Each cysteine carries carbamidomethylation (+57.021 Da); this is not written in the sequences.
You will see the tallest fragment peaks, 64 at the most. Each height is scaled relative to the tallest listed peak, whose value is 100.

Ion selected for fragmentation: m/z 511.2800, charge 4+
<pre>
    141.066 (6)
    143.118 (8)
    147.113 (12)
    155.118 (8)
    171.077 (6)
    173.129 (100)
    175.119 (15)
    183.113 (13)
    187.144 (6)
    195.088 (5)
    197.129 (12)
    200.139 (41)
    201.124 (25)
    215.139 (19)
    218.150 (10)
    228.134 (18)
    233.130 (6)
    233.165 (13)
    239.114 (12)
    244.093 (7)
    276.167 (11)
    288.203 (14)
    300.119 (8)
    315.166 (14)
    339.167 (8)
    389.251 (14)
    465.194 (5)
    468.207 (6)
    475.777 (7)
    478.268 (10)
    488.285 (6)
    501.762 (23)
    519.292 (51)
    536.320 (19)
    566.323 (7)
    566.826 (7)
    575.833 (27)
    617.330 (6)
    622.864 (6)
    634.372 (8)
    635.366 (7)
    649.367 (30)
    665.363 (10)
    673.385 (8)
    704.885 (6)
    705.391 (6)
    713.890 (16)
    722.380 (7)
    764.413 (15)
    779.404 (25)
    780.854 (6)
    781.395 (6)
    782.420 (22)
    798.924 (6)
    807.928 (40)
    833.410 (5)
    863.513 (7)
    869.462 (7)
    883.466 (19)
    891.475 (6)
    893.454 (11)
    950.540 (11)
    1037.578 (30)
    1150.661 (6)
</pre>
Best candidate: SLNLSTEFISSTKRPYAK (secure, 99%)
Monoisotopic mass: 2041.0844 Da | Precursor mass error: +3.2 ppm | Intensity explained: 56% | From protein: Serpin B5 (SERPINB5, P36952) | Measured neutral mass: 2041.091 Da | Residues whose order the peaks leave open: S1-L2, T12-K13, P15-Y16
Assignments:
m/z 147.113: y1+
m/z 173.129: a2+
m/z 183.113: b2-H2O+
m/z 200.139: y2-H2O+
m/z 201.124: b2+
m/z 218.150: y2+
m/z 228.134: internal LN
m/z 315.166: b3+
m/z 475.777: y8++
m/z 478.268: y4+
m/z 519.292: y9++
m/z 566.826: y10-H2O++
m/z 575.833: y10++
m/z 634.372: y5+
m/z 649.367: y11++
m/z 704.885: y12-H2O++
m/z 705.391: y12-H2O++ isotope
m/z 713.890: y12++
m/z 764.413: y13++
m/z 798.924: y14-H2O++
m/z 807.928: y14++
m/z 863.513: y7+
m/z 950.540: y8+
m/z 1037.578: y9+
m/z 1150.661: y10+

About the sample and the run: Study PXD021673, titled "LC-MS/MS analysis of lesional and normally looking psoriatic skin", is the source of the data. The sample was sourced from Homo sapiens. Digestion of the proteins employed trypsin. Measured on Q Exactive (HCD).